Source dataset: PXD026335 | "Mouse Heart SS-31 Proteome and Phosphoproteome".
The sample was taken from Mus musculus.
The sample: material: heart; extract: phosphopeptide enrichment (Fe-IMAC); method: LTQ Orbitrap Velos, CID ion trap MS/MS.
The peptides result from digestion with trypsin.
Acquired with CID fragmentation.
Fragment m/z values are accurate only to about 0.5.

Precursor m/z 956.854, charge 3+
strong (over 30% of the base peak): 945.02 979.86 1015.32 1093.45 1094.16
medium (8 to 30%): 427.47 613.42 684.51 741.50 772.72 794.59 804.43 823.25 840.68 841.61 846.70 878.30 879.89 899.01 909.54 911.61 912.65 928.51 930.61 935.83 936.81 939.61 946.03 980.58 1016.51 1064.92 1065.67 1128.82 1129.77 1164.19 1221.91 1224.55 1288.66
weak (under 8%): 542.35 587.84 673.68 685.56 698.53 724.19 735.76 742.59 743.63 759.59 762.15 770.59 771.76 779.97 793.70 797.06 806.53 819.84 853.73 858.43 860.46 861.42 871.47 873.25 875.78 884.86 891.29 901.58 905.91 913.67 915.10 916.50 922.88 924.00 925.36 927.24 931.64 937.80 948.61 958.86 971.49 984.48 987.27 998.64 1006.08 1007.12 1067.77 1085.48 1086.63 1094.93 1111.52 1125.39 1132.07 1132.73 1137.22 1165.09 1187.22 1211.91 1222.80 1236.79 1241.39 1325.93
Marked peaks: y14^2+ 772.72, y15^2+ 823.25, y16^2+ 879.89, y18^2+ 979.86, y19^2+ 1015.32, y20^2+ 1064.92, y21^2+ 1093.45, y22^2+ 1128.82, y23^2+ 1164.19, y24^2+ 1221.91, b4 427.47, b5 542.35, b6 613.42, b7 684.51, b8 741.50, b10 911.61, b11 998.64, b19^2+ 899.01, b11-H2O 980.58, b20-H2O^2+ 939.61, b9 or b18-H2O^2+ 840.68, b7 M+1 685.56, b8 M+1 742.59, b10 M+1 912.65
Call: [Formyl]-TALLDAAGVASLLTTAEAVVTEIPKEEK, probability 40%